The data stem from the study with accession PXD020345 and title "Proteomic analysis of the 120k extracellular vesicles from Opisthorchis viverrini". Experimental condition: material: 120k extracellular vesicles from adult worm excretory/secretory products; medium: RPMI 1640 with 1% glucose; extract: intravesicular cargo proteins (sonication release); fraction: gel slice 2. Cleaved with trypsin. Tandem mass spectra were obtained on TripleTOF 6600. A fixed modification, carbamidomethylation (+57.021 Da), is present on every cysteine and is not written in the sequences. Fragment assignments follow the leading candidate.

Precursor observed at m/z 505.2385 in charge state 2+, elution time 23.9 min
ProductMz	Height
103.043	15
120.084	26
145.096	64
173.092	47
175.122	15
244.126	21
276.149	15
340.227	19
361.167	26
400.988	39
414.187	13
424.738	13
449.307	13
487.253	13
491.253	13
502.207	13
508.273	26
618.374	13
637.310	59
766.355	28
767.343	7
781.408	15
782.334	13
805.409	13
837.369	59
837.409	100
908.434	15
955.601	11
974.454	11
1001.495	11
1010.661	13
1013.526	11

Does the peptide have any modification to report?
No, none.

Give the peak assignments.
175.122 [y1] | 508.273 [y3] | 637.310 [y4] | 766.355 [y5] | 837.409 [y6] | 908.434 [y7] | 173.092 [b2] | 244.126 [b3] | 502.207 [b5] | 491.253 [y3-NH3] | 145.096 [a2]

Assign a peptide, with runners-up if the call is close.
TAAEEFWR
Confidence in the match: 99%

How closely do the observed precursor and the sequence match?
The computed m/z is 505.2405; the error is therefore -4.0 ppm.

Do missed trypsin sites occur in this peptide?
Count: 0.

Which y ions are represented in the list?
y1, y3, y4, y5, y6 and y7.

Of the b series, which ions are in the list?
b2, b3 and b5.